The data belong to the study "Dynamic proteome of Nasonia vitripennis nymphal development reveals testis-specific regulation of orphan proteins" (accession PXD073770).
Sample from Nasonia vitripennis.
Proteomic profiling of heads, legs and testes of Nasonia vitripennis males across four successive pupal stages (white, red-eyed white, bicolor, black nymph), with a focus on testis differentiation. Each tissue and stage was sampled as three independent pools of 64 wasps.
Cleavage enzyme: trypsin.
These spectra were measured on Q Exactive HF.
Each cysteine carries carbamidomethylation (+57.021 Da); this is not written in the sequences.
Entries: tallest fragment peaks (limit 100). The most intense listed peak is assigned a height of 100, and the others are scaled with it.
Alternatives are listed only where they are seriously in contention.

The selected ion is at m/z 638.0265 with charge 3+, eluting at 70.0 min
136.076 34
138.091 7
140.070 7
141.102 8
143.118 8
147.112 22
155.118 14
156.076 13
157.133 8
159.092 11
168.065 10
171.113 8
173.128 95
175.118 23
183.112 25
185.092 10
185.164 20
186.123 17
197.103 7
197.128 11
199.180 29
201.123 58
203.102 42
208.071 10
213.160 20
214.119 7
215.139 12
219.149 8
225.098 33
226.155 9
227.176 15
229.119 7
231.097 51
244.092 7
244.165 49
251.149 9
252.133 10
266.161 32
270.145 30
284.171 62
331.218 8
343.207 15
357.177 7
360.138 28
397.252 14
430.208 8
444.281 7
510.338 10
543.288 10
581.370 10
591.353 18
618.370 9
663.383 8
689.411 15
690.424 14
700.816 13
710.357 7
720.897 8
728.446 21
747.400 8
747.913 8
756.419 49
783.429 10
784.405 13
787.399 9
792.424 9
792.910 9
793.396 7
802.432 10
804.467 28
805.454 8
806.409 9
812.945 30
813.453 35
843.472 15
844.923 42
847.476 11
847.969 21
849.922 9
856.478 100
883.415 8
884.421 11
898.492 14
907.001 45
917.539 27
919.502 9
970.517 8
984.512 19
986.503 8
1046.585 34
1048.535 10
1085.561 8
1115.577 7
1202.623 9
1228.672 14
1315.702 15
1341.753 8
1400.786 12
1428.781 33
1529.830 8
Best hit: VTSIADRLNVDFALIHK
Confidence: confident
Lower-ranked matches: none found
Mods: none | Calculated mass: 1911.0578 Da | Precursor mass error: -0.1 ppm | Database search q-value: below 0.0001 | Precursor neutral mass: 1911.058 Da | Stretches of unproven order: S3-I4, R7-L8
Peaks accounted for: 147.112 (y1+); 173.128 (a2+); 183.112 (b2-H2O+); 201.123 (b2+); 266.161 (y2-H2O+); 270.145 (b3-H2O+); 284.171 (y2+); 397.252 (y3+); 510.338 (y4+); 581.370 (y5+); 663.383 (y11++); 720.897 (y12++); 728.446 (y6+); 747.400 (y13-H2O++); 747.913 (y13-NH3++); 756.419 (y13++); 843.472 (y7+); 847.476 (y15-H2O++); 847.969 (y15-NH3++); 856.478 (b8+); 898.492 (y16-NH3++); 907.001 (y16++); 970.517 (b9+)